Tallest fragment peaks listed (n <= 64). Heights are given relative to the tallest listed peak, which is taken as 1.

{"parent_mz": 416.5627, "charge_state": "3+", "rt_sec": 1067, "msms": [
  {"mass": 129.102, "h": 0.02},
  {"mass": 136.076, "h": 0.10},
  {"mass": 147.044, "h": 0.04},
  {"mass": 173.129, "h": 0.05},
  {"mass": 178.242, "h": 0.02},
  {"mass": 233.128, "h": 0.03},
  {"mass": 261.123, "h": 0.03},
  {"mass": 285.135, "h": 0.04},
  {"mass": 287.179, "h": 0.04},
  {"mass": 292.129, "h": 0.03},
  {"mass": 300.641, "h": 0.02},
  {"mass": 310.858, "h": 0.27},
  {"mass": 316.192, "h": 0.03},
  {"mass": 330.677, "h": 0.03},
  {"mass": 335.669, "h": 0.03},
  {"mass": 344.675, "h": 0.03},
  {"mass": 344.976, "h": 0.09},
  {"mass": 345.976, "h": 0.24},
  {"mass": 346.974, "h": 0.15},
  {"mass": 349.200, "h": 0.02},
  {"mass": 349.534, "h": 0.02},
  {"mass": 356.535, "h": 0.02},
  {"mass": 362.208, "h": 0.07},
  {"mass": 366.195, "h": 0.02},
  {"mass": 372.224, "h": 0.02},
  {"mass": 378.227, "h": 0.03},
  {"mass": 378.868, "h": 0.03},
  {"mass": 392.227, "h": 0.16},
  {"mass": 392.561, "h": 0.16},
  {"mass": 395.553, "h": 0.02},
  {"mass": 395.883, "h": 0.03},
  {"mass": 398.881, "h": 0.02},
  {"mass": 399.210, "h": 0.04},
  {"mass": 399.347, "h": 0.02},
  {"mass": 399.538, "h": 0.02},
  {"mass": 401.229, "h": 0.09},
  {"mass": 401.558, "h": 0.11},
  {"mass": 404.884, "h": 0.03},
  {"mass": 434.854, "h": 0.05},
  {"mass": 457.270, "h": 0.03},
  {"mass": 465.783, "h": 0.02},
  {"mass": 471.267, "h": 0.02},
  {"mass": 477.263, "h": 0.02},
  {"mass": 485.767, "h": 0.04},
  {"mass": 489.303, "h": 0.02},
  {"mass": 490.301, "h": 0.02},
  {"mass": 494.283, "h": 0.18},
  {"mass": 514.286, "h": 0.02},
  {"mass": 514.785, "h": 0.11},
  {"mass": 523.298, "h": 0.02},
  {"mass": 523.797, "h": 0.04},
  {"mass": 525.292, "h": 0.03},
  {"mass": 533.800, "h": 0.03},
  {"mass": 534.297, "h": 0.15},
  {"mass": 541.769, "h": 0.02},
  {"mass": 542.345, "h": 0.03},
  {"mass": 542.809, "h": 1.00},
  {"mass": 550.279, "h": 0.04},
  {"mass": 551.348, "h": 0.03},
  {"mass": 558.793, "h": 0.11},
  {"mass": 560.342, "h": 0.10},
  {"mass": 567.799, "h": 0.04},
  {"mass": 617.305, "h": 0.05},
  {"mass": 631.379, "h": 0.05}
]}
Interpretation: YPNNKAAKTQL, 99%
PTMs: none
Formula: C55H90N16O17
Theoretical neutral mass: 1246.6670 Da
Precursor mass error: -0.6 ppm
Explained intensity: 47%
Backbone bonds with an ion: 6 of 10
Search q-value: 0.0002
Source protein: Peptidyl-prolyl cis-trans isomerase FKBP4 (FKBP4, Q02790)
Position in protein: 383-393
Organism: Homo sapiens
Precursor neutral mass: 1246.666 Da
Peak annotations:
y4 489.303
y5 560.342
y6 631.379
y6++ 316.192
y9++ 494.283
y10++ 542.809
y10+++ 362.208
b2 261.123
b5 617.305
b6++ 344.675
b10++ 558.793
y10-H2O++ 533.800
y10-NH3++ 534.297
b5-NH3++ 300.641
b6-H2O++ 335.669
b10-NH3++ 550.279
a2 233.128
internal AAKT 372.224
imm. Y 136.076

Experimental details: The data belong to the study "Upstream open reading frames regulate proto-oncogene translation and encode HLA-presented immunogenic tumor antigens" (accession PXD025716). Derived from Homo sapiens. Protease: none. Which fragmentation method? CID.